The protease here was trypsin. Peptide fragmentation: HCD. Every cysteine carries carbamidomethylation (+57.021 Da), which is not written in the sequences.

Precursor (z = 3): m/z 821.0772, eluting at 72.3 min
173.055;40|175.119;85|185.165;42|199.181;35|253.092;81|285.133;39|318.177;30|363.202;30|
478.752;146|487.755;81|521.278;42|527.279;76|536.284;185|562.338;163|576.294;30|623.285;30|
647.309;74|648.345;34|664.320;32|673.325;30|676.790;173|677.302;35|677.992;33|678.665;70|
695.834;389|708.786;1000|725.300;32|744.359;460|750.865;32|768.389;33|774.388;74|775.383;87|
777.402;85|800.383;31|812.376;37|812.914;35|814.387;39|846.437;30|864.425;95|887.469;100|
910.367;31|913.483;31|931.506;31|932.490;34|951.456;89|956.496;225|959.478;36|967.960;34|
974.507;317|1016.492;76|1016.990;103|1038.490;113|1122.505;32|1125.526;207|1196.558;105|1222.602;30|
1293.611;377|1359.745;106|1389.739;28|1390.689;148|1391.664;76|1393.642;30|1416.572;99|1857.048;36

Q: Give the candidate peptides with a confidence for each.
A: (+43.01)-ELLTHHLSPPPASSSSECSLIR
Match probability: 0.99

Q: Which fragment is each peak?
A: y(1) (175.119), y(5) (648.345), y(6) (777.402), y(7) (864.425), y(8) (951.456), y(9) (1038.490), y(10) (1125.526), y(11) (1196.558), y(12) (1293.611), y(12)(2+) (647.309), y(13)(2+) (695.834), y(14)(2+) (744.359), b(1) (173.055), b(6) (774.388), b(7) (887.469), b(8) (974.507), b(8)(2+) (487.755), b(9)(2+) (536.284), b(8)-H2O (956.496), b(8)-H2O(2+) (478.752), b(9)-H2O(2+) (527.279), int(PPPA) (363.202)

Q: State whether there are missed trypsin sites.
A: No site was missed.

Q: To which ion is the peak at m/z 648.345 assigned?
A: The ion y(5) gives the peak at m/z 648.345; it corresponds to the last 5 residues (CSLIR), charge 1+.